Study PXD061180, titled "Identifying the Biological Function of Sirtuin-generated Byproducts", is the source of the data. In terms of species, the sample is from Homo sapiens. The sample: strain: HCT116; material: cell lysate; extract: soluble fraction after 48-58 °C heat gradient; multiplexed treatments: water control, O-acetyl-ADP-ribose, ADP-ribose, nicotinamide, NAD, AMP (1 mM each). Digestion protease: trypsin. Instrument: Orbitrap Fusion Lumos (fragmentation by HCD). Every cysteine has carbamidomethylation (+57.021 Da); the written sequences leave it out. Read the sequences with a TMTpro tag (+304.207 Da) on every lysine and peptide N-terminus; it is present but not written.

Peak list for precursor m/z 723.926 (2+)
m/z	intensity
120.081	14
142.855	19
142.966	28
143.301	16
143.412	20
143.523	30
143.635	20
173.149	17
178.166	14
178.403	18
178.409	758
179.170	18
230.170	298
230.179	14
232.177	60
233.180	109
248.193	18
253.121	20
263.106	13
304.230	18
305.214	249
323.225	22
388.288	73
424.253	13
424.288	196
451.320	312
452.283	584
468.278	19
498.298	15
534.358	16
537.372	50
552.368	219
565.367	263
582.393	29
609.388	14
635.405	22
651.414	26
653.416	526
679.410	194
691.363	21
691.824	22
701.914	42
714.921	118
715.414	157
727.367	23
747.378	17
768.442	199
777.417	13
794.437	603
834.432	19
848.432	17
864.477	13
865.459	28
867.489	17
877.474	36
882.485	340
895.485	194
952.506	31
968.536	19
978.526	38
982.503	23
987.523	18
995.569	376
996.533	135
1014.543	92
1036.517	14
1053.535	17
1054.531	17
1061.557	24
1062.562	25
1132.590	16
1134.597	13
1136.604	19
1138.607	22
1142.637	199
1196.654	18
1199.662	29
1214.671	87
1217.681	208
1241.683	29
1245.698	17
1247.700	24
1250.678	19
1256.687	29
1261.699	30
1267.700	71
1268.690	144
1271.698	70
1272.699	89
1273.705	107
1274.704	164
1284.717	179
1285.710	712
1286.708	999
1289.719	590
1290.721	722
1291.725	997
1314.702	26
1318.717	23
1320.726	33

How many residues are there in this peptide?
The peptide is 7 residues long.

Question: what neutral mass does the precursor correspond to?
By the relation M = (m/z − 1.00728) × 2, M is 1445.837 Da.

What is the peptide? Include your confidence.
FLNDTTK [very high, 99%]

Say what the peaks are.
120.081	imm. F
305.214	intact tag
424.288	a1
451.320	y1
452.283	b1
534.358	y2-18
537.372	a2
552.368	y2
565.367	b2
635.405	y3-18
651.414	a3
653.416	y3
679.410	b3
714.921	precursor-18^2
715.414	precursor-17^2
768.442	y4
777.417	b4-17
794.437	b4
864.477	y5-18
865.459	y5-17
867.489	a5
877.474	b5-18
882.485	y5
895.485	b5
968.536	a6
978.526	b6-18
995.569	y6
996.533	b6

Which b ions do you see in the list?
b1, b2, b3, b4, b5 and b6.